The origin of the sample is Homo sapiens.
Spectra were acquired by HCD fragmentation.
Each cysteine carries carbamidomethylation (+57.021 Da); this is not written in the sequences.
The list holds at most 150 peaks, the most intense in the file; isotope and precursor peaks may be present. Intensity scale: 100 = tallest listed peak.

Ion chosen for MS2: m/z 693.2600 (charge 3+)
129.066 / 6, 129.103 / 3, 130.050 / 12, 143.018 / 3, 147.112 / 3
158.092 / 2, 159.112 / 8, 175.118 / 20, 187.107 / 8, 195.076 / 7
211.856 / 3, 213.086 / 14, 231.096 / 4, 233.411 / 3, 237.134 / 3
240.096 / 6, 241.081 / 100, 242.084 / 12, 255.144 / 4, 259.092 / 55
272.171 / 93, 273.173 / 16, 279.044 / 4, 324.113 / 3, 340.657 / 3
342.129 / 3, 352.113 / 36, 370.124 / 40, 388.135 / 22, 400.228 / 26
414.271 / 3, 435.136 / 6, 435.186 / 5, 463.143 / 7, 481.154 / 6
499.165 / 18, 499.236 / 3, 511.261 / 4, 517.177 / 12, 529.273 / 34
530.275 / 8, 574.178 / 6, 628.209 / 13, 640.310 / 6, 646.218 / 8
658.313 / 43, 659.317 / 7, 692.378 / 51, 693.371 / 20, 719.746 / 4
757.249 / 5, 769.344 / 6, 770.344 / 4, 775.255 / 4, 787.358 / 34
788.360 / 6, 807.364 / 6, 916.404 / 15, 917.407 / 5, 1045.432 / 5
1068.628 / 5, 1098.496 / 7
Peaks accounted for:
175.118 y(1)
272.171 y(2)
400.228 y(3)
529.273 y(4)
658.313 y(5)
787.358 y(6)
916.404 y(7)
1045.432 y(8)
259.092 b(2)
388.135 b(3)
517.177 b(4)
646.218 b(5)
775.255 b(6)
158.092 y(1)-NH3
255.144 y(2)-NH3
511.261 y(4)-H2O
640.310 y(5)-H2O
769.344 y(6)-H2O
241.081 b(2)-H2O
370.124 b(3)-H2O
499.165 b(4)-H2O
628.209 b(5)-H2O
757.249 b(6)-H2O
231.096 a(2)
242.084 b(2)-H2O M+1
273.173 y(2) M+1
530.275 y(4) M+1
659.317 y(5) M+1
770.344 y(6)-H2O M+1
788.360 y(6) M+1
917.407 y(7) M+1
Best hit: EEEEEEEEEEEEEQPR
Confidence: 90%
Modifications: none | Mass error: -8.9 ppm | Matched intensity: 71% | Bonds covered: 13 of 15 | Precursor neutral mass: 2076.758 Da | Order taken from the database: none